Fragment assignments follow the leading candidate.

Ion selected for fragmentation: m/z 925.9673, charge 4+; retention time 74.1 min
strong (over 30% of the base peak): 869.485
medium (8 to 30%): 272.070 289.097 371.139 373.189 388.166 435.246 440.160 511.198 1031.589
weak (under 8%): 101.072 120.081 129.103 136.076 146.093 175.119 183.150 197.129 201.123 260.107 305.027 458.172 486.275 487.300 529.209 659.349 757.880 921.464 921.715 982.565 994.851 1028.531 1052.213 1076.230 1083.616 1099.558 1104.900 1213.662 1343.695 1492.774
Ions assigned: 101.072 a(1); 120.081 imm(F); 175.119 y(1); 197.129 int PV; 260.107 int C[Carbamidomethyl]V; 272.070 b(2)-NH3; 289.097 b(2); 371.139 b(3)-NH3; 388.166 b(3); 435.246 y(8)++; 458.172 b(4)-NH3; 487.300 y(4); 529.209 b(5)-NH3; 659.349 y(6); 869.485 y(8); 921.464 precursor-NH3++++; 921.715 precursor-NH3++++ iso1; 982.565 y(9); 994.851 y(27)+++; 1028.531 y(28)+++; 1052.213 y(29)+++; 1083.616 y(10); 1104.900 y(31)+++; 1343.695 y(12)
Suggested sequence: QC[Carbamidomethyl]VSAATSTNDSFEIRPAPKPVMETIPLGDLQAR at M+1
Chance of being right: 0.90
PTMs: carbamidomethylation on C2
Molecular formula: C158H259N45O53S2
Explained intensity: 72%
Bond coverage: 12 of 33
Order not shown by the fragments: Q1-C2, S4-A5, S8-V22, M23-E24, P27-L28, G29-D30, L31-A33

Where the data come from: Sample: Homo sapiens. The sample: material: kidney tissue; method: LC-MS/MS, Q Exactive HF. Protease used: trypsin. Fragmentation method: HCD.